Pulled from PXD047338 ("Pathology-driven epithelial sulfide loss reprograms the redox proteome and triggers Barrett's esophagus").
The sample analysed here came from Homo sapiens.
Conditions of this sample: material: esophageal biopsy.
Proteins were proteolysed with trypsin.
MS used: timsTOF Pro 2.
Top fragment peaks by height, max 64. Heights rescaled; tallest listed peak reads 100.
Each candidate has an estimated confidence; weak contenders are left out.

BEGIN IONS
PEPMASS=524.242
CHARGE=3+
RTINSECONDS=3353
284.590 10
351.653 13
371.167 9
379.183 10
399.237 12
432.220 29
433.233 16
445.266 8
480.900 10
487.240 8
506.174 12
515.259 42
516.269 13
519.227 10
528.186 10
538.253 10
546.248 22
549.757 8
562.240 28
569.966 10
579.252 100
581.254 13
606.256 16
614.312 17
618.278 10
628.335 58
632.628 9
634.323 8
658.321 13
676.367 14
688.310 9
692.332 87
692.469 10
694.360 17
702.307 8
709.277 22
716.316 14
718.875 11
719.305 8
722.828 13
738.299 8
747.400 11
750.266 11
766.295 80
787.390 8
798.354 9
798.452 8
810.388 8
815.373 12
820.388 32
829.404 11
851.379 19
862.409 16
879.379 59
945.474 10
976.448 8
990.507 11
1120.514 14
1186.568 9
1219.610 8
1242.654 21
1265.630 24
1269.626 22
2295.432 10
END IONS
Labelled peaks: 432.220 -> y4, 515.259 -> y5-CH4SO, 562.240 -> b4, 579.252 -> y5, 628.335 -> y6-CH4SO, 692.332 -> y6, 709.277 -> b5, 738.299 -> a6, 766.295 -> b6, 851.379 -> a7, 879.379 -> b7, 945.474 -> y9-CH4SO
Leading candidate: YHFNM(ox)GLLM(ox)GEAR
Chance of being right: 0.99
Not ruled out: none in contention
PTMs: oxidation on M5 and oxidation on M9
Molecular formula: C68H103N19O20S2
Intensity explained: 46%
Backbone bonds with an ion: 6 of 12
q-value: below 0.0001
Taxon: Homo sapiens
Order not fixed by the main ion series: Y1-N4, G10-R13